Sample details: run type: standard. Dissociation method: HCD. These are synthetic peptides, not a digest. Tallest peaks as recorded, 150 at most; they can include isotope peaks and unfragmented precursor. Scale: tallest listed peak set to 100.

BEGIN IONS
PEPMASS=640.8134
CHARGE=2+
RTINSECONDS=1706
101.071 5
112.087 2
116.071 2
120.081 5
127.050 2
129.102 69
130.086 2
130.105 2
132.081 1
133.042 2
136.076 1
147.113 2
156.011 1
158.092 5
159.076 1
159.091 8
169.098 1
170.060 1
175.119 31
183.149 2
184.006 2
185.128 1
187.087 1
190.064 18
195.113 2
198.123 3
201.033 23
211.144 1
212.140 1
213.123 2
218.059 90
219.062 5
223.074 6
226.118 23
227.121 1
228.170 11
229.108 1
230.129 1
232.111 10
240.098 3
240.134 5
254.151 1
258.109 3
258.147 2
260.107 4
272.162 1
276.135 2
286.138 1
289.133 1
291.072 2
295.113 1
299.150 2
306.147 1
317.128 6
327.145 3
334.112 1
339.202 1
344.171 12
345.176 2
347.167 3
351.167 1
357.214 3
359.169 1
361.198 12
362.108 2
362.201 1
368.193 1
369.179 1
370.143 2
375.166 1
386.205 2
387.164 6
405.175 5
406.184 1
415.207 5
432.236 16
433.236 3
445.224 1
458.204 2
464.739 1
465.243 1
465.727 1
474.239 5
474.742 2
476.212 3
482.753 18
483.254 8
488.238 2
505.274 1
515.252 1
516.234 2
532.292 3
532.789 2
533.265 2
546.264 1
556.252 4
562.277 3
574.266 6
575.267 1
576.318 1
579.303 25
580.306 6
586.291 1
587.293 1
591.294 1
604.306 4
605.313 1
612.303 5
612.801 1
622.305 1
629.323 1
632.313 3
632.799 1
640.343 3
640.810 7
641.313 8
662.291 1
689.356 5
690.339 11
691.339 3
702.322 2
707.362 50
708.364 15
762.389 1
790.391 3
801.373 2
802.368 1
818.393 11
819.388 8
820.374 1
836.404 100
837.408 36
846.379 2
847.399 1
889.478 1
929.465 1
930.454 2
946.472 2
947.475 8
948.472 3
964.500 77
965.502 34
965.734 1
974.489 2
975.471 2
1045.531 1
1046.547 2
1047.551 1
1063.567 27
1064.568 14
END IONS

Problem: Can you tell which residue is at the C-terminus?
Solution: Arginine [R].

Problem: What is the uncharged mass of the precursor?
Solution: In daltons, 1279.612, from (m/z − 1.00728) × 2.

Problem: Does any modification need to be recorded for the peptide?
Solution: Yes. Mods: carbamidomethylation on C2.

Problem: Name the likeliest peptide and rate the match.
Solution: GC[Carbamidomethyl]VKEQFAWR [0.99]

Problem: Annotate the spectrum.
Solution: 101.07 = immonium Q | 112.09 = immonium R-17 | 120.08 = immonium F | 133.04 = immonium C(cam) | 158.09 = y1-17 | 159.09 = immonium W | 175.12 = y1 | 190.06 = a2 | 218.06 = b2 | 219.06 = b2 M+1 | 228.17 = internal-VK | 232.11 = internal-C[Carbamidomethyl]V-28 | 240.10 = internal-EQ-18 | 240.13 = internal-KE-18 | 258.11 = internal-EQ | 258.15 = internal-KE | 260.11 = internal-C[Carbamidomethyl]V | 276.14 = internal-QF | 289.13 = a3 | 317.13 = b3 | 339.20 = internal-VKE-18 | 344.17 = y2-17 | 345.18 = y2-17 M+1 | 357.21 = internal-VKE | 361.20 = y2 | 362.20 = y2 M+1 | 368.19 = internal-KEQ-18 | 386.21 = internal-KEQ | 387.16 = internal-EQF-18 | 405.18 = internal-EQF | 415.21 = y3-17 | 432.24 = y3 | 433.24 = y3 M+1 | 445.22 = b4 | 474.24 = y7-17^2+ | 474.74 = y7-17^2+ M+1 | 476.21 = internal-EQFA | 482.75 = y7^2+ | 483.25 = y7^2+ M+1 | 532.29 = y8^2+ | 532.79 = y8^2+ M+1 | 556.25 = b5-18 | 562.28 = y4-17 | 574.27 = b5 | 575.27 = b5 M+1 | 579.30 = y4 | 580.31 = y4 M+1 | 612.30 = y9^2+ | 612.80 = y9^2+ M+1 | 640.81 = parent^2+ | 641.31 = parent^2+ M+1 | 690.34 = y5-17 | 691.34 = y5-17 M+1 | 702.32 = b6 | 707.36 = y5 | 708.36 = y5 M+1 | 818.39 = y6-18 | 836.40 = y6 | 837.41 = y6 M+1 | 947.48 = y7-17 | 948.47 = y7-17 M+1 | 964.50 = y7 | 965.50 = y7 M+1 | 1046.55 = y8-17 | 1047.55 = y8-17 M+1 | 1063.57 = y8 | 1064.57 = y8 M+1

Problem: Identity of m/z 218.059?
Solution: m/z 218.059: b2, the first 2 residues (GC), charge 1+.

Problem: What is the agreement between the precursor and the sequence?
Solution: Error -0.7 ppm vs. calculated m/z 640.8139.

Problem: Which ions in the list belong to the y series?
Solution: y1, y2, y3, y4, y5, y6, y7, y8 and y9.

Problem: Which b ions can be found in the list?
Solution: b2, b3, b4, b5 and b6.